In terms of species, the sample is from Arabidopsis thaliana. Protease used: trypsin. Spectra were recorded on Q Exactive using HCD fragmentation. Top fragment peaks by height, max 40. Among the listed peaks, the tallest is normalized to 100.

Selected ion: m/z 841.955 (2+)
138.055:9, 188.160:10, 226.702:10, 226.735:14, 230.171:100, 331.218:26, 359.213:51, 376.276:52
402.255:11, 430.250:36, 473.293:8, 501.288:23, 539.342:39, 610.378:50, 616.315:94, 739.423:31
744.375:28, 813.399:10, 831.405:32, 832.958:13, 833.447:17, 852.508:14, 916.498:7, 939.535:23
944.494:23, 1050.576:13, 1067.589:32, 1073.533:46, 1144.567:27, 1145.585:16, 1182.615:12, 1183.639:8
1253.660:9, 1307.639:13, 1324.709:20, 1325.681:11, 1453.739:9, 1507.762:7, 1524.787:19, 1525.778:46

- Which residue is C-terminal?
  That is lysine (K).

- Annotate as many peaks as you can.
  376.276 y1 +K(+229.16); 539.342 y2 +Y; 610.378 y3 +A; 739.423 y4 +E; 852.508 y5 +L; 939.535 y6 +S; 1067.589 y7 +Q; 1182.615 y8 +D; 1253.660 y9 +A; 1324.709 y10 +A; 359.213 b1 +(+229.16)-E; 430.250 b2 +A; 501.288 b3 +A; 616.315 b4 +D; 744.375 b5 +Q; 831.405 b6 +S; 944.494 b7 +L; 1073.533 b8 +E; 1144.567 b9 +A; 1307.639 b10 +Y; 1050.576 y7-NH3; 813.399 b6-H2O; 331.218 a1; 402.255 a2; 473.293 a3; 916.498 a7; 832.958 parent-H2O 2+; 833.447 parent-NH3 2+; 230.171 cleaved tag; 1145.585 b9 isotope

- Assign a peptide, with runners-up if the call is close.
  #1 (+229.16)-EAADQSLEAYK(+229.16): high, 90%

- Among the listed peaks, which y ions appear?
  y1, y2, y3, y4, y5, y6, y7, y8, y9 and y10.

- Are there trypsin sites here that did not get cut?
  Missed cleavages: none.

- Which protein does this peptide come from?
  14-3-3-like protein GF14 epsilon (GRF10, P48347), residues 144 to 154; number of other genes with the same peptide: 2.

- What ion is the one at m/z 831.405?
  m/z 831.405: b6, the first 6 residues (EAADQS), charge 1+.